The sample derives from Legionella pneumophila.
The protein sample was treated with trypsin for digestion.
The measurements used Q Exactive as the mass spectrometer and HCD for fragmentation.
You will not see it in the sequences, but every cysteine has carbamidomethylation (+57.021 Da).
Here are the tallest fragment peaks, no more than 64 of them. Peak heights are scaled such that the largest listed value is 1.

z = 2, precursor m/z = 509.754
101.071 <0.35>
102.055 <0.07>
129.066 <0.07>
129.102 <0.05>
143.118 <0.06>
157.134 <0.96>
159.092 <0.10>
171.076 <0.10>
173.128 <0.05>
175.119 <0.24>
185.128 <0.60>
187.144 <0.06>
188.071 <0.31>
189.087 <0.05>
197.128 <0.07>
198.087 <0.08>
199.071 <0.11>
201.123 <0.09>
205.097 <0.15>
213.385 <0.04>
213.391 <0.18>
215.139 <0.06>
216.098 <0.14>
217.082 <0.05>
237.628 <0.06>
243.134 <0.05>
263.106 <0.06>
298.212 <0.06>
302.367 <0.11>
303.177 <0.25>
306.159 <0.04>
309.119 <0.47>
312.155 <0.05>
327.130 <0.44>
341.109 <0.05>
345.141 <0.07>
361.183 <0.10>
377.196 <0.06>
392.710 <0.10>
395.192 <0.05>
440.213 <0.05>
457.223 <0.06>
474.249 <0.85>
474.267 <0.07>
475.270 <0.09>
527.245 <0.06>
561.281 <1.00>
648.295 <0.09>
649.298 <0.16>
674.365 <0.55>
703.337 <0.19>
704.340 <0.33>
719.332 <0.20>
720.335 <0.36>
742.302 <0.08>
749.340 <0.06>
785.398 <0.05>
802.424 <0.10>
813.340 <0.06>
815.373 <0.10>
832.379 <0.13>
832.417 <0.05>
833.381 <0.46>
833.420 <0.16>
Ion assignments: 175.119 = y1 +R; 306.159 = y2 +M; 377.196 = y3 +A; 474.249 = y4 +P; 237.628 = y4 2+; 561.281 = y5 +S; 674.365 = y6 +L; 802.424 = y7 +Q; 217.082 = b2 +ES; 345.141 = b3 +Q; 457.223 = y4-NH3; 785.398 = y7-NH3; 392.710 = y7-H2O 2+; 199.071 = b2-H2O; 327.130 = b3-H2O; 440.213 = b4-H2O; 527.245 = b5-H2O; 102.055 = a1; 189.087 = a2; 101.071 = immonium Q
First choice: ESQLSPAMR (very high)
Mods: none; Explained intensity: 39%; Backbone bonds with an ion: 7 of 8; Residues whose order the peaks leave open: E1-S2